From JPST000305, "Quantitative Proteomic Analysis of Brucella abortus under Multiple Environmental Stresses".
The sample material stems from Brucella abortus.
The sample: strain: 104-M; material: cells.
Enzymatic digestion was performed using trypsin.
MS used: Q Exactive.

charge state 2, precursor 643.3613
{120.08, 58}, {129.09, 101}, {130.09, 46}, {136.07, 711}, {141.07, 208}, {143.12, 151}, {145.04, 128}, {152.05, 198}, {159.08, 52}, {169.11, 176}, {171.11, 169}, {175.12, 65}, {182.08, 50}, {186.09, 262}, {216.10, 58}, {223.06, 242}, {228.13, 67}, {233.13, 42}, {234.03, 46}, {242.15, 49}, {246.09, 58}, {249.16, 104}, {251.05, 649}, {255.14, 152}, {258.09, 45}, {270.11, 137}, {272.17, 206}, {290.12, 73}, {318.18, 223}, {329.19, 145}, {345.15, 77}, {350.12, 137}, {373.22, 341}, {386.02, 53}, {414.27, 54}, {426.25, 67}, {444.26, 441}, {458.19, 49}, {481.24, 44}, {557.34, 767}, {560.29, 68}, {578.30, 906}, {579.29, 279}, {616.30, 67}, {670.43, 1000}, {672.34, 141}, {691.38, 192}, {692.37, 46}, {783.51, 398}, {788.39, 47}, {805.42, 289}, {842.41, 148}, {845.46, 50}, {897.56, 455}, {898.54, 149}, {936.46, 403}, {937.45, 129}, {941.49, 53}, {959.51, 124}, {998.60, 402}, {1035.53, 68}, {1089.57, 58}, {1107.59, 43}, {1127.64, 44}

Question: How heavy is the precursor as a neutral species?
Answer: Mass (neutral) 1284.708 Da, computed as (m/z − 1.00728) × 2.

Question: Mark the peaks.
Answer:
| m/z | ion |
|---|---|
| 175.12 | y1 |
| 272.17 | y2 |
| 373.22 | y3 |
| 444.26 | y4 |
| 557.34 | y5 |
| 670.43 | y6 |
| 783.51 | y7 |
| 897.56 | y8 |
| 998.60 | y9 |
| 1127.64 | y10 |
| 159.08 | b2 |
| 616.30 | b6 |
| 255.14 | y2-NH3 |
| 426.25 | y4-H2O |
| 141.07 | b2-H2O |
| 270.11 | b3-H2O |

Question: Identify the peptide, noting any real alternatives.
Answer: ASETNLLLATPR
Assignment confidence: confident
Could also be: n/a

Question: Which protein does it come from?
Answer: Transcriptional regulator, AsnC family (BruAb2_0332, Q579C1), residues 128 to 139.

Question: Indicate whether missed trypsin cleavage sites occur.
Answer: None present.